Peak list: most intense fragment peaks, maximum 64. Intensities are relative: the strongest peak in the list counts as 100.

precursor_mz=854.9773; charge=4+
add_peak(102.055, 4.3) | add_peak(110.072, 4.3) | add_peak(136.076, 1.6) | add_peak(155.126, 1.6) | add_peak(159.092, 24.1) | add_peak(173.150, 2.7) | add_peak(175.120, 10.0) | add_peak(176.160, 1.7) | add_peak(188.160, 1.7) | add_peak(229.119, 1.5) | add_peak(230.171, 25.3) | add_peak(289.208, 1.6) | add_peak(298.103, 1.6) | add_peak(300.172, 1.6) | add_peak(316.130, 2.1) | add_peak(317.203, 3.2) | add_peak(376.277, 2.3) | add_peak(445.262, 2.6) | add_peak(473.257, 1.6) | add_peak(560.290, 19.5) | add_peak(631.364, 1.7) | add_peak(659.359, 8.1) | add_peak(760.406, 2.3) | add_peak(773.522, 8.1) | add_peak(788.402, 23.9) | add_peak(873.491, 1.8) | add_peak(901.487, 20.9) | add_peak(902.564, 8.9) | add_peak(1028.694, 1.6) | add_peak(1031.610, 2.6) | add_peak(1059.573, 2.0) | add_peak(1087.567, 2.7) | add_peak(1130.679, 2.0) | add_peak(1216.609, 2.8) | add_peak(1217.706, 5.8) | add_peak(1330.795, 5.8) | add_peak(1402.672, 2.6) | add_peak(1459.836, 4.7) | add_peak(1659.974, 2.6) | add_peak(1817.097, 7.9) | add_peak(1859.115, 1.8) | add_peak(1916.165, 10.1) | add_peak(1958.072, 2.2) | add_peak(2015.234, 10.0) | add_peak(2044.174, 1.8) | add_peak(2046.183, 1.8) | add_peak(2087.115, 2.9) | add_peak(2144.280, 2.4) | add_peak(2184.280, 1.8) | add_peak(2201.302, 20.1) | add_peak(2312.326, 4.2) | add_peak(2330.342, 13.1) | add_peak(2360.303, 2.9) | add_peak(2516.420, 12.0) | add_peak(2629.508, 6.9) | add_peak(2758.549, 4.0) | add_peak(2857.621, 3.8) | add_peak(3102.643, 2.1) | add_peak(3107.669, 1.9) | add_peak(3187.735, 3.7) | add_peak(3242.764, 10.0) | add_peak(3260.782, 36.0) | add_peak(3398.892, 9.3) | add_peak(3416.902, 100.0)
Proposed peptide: (+229.16)-SQDVELWEGEVVK(+229.16)ELSVEEQIK(+229.16)R (confidence 0.99)
Mods: a TMT 6/10/11-plex tag on the N-terminus, a TMT 6/10/11-plex tag on K13 and a TMT 6/10/11-plex tag on K22 | Molecular formula: C143[13C]12H253N34[15N]3O48 | Mass error: -0.2 ppm | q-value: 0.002 | Observed mass: 3415.880 Da
Ion assignments: {"imm(E)": 102.06, "imm(W)": 159.09, "y1": 175.12, "VE internal": 229.12, "tag ion": 230.17, "a1": 289.21, "LW internal": 300.17, "WE internal": 316.13, "b1": 317.20, "b2": 445.26, "b3": 560.29, "a4": 631.36, "b4": 659.36, "a5": 760.41, "y4": 773.52, "b5": 788.40, "a6": 873.49, "b6": 901.49, "y5": 902.56, "y6": 1031.61, "a7": 1059.57, "b7": 1087.57, "y7": 1130.68, "b8": 1216.61, "y8": 1217.71, "y9": 1330.80, "b10": 1402.67, "y10": 1459.84, "y11": 1817.10, "y12": 1916.17, "b13": 1958.07, "y13": 2015.23, "b14": 2087.12, "y14": 2144.28, "y15-NH3": 2184.28, "y15": 2201.30, "y16-H2O": 2312.33, "y16": 2330.34, "y17": 2516.42, "y18": 2629.51, "y19": 2758.55, "y20": 2857.62, "b22": 3242.76, "precursor": 3416.90}

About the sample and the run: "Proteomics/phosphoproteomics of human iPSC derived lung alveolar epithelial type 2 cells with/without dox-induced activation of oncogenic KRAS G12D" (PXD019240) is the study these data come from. Organism(s): Homo sapiens. Experimental condition: strain: iPSC line with NKX2-1 GFP and SFTPC tdTomato reporters; material: iPSC-derived alveolar epithelial type 2 cells; genotype: doxycycline-inducible KRAS G12D in AAVS1; extract: whole proteome; tmt mix: doxycycline vs vehicle. Enzyme: trypsin. The experiment used Q Exactive HF-X as its mass spectrometer. Processing: isotope clusters collapsed and converted to charge 1; other peaks left as measured.